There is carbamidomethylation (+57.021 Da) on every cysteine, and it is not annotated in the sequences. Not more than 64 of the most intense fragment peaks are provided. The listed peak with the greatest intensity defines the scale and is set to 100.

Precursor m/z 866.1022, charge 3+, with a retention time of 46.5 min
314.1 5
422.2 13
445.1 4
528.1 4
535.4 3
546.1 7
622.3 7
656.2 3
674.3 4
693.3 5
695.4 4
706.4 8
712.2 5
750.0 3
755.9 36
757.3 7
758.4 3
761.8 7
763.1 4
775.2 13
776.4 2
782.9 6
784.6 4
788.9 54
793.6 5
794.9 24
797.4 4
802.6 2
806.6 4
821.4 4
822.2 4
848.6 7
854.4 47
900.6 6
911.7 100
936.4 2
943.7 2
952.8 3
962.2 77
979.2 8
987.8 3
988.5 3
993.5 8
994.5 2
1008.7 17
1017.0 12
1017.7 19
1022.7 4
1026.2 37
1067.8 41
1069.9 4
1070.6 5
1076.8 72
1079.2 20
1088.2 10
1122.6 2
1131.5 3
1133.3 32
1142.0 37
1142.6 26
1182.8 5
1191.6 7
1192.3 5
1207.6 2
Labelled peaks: -
Peptide candidates: none found
Precursor neutral mass: 2595.285 Da

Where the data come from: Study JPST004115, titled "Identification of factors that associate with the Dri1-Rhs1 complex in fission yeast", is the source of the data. The study identifies fission yeast proteins that co-purify with the Dri1-Rhs1 complex, linked to ribosome biogenesis. Affinity purifications of the complex are compared with mock purifications in four replicates each, analysed by LC-MS. The sample: organism: Schizosaccharomyces pombe; treatment: Dri1-Rhs1 complex pull-down. The protease here was trypsin. Data were collected with CID fragmentation on LTQ Orbitrap. Low-resolution MS/MS; allow 0.5 m/z on fragment masses.